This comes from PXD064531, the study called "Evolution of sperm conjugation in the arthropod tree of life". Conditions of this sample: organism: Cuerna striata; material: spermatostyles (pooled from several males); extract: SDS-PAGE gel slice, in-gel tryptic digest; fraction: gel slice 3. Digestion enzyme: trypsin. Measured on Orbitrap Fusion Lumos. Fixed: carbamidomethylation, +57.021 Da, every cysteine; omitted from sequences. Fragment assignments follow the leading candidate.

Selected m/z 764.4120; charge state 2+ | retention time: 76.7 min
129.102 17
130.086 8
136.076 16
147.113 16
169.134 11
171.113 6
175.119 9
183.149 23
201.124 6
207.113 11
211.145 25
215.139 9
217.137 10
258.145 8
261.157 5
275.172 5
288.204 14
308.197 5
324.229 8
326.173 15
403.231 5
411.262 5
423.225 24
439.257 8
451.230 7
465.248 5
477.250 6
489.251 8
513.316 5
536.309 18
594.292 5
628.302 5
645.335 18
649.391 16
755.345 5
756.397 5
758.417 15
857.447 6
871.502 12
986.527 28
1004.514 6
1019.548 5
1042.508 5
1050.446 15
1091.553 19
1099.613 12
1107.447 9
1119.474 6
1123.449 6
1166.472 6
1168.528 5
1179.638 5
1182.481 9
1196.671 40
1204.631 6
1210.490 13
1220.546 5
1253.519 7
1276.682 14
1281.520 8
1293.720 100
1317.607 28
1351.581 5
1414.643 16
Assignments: y(1)-H2O at 129.102, y(1)-NH3 at 130.086, imm. Y at 136.076, y(1) at 147.113, internal PL-CO at 183.149, a(2) at 207.113, internal PL at 211.145, y(2)-NH3 at 258.145, y(2) at 275.172, internal PPL at 308.197, internal PLD at 326.173, y(3) at 403.231, internal PPLD at 423.225, internal PLDI at 439.257, internal PPLDI at 536.309, y(5)-NH3 at 628.302, y(5) at 645.335, internal PPLDII at 649.391, y(6) at 758.417, y(7) at 871.502, y(8) at 986.527, y(9) at 1099.613, y(10)-NH3 at 1179.638, y(10) at 1196.671, y(11)-NH3 at 1276.682, y(11) at 1293.720
Peptide: AYPPLDIINQQQK (0.99)
Molecular formula: C69H110N18O21
Monoisotopic mass: 1526.8093 Da
Precursor error: +0.1 ppm
Cleavages seen: 10 of 12
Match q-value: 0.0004
Protein match: Cytosol aminopeptidase (g.25466, A0A1B6F785)
Protein positions: 539-551
Observed mass: 1526.809 Da
Cleavage: one end was not made by the enzyme
Stretches of unproven order: A1-Y2, N9-Q10